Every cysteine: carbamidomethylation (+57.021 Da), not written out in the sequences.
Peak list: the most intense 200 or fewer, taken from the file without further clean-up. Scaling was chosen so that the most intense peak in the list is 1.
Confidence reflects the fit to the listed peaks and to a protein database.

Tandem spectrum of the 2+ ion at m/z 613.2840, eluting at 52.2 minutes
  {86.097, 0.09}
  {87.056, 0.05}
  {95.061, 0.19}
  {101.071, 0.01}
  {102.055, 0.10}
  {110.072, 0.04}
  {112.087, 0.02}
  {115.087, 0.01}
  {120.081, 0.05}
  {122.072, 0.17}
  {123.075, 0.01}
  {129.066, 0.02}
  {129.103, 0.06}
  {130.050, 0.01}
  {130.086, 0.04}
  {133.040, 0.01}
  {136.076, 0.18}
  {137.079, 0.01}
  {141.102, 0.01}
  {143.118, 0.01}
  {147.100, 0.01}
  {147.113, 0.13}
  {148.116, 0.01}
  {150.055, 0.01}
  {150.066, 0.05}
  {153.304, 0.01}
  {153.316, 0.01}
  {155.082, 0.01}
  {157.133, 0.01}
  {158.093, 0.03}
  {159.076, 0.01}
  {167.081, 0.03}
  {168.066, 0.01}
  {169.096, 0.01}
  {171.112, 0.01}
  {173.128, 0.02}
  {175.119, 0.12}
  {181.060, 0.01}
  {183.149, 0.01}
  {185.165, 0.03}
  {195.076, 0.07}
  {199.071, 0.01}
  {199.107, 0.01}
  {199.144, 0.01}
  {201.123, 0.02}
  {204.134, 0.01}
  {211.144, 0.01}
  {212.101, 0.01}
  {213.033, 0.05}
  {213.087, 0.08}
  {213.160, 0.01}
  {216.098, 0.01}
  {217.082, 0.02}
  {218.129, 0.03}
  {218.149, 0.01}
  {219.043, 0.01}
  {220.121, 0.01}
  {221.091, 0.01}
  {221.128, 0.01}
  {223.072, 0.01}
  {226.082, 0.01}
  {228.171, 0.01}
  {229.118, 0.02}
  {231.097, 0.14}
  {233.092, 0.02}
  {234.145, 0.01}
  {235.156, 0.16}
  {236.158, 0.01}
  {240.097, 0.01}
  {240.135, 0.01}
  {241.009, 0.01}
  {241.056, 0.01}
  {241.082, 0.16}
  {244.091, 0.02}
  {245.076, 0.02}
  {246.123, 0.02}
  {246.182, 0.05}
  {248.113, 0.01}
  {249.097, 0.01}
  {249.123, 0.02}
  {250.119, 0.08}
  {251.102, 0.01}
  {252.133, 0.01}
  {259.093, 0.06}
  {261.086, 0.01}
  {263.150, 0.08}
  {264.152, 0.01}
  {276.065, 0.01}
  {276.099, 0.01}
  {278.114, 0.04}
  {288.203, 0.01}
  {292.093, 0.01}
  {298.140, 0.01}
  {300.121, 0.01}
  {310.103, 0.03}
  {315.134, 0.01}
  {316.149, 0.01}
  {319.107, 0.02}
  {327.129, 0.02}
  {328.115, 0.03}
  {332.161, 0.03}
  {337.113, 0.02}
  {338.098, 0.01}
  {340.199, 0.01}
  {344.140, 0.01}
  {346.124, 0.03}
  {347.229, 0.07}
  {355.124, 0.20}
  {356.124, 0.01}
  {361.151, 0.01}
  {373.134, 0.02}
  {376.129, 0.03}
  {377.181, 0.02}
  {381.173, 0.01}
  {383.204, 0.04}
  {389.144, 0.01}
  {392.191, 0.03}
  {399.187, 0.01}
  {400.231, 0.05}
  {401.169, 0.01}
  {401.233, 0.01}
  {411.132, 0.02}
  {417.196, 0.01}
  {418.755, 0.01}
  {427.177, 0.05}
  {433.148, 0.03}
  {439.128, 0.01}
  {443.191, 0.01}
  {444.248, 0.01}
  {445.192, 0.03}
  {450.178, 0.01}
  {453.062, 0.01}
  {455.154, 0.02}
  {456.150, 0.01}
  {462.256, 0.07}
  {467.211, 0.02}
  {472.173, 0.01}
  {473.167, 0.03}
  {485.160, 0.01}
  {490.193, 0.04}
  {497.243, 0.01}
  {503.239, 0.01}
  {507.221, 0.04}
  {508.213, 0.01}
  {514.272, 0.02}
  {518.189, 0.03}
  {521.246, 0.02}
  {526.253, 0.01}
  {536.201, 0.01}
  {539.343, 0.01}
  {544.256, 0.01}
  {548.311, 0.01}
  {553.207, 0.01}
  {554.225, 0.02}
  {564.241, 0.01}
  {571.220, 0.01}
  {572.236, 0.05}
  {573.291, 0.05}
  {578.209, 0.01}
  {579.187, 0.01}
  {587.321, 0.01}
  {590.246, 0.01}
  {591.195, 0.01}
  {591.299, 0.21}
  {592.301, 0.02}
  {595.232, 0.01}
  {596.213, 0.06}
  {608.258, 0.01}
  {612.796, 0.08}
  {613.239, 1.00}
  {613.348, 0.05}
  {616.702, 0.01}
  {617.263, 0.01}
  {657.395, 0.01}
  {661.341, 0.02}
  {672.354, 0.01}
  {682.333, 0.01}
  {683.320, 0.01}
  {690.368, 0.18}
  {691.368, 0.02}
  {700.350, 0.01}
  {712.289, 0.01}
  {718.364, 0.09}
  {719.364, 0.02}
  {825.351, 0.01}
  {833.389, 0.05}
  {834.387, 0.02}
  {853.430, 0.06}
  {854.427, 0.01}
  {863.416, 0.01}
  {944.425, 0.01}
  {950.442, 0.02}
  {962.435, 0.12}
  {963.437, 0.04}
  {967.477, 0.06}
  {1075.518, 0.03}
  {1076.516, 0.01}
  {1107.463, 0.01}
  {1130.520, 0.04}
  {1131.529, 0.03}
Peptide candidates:
- EENYVEDTVK: 99%
Formula: C52H80N12O22
Precursor error: +2.0 ppm
Bond coverage: 8 of 9
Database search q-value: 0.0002
Source protein: K Homology domain-containing protein (vgln-1, Q17832)
Residues: 707-716
Species: Caenorhabditis elegans
Observed mass: 1224.553 Da
Assigned peaks: 147.113 y1, 246.182 y2, 347.229 y3, 462.256 y4, 591.299 y5, 690.368 y6, 853.430 y7, 967.477 y8, 259.093 b2, 373.134 b3, 536.201 b4, 129.103 y1-H2O, 130.086 y1-NH3, 228.171 y2-H2O, 444.248 y4-H2O, 573.291 y5-H2O, 672.354 y6-H2O, 950.442 y8-NH3, 241.082 b2-H2O, 355.124 b3-H2O, 518.189 b4-H2O, 102.055 a1, 231.097 a2, 298.140 int DTV-H2O, 316.149 int DTV, 328.115 int EDT-H2O, 346.124 int EDT, 377.181 int NYV, 445.192 int VEDT, 87.056 immonium N, 136.076 immonium Y, 137.079 immonium Y 13C, 148.116 y1 13C, 356.124 b3-H2O 13C, 592.301 y5 13C, 691.368 y6 13C, 854.427 y7 13C

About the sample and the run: Species listed for the study: Caenorhabditis elegans and Homo sapiens. Protein cleavage by trypsin. Instrument used: Q Exactive HF. Fragmentation used: HCD.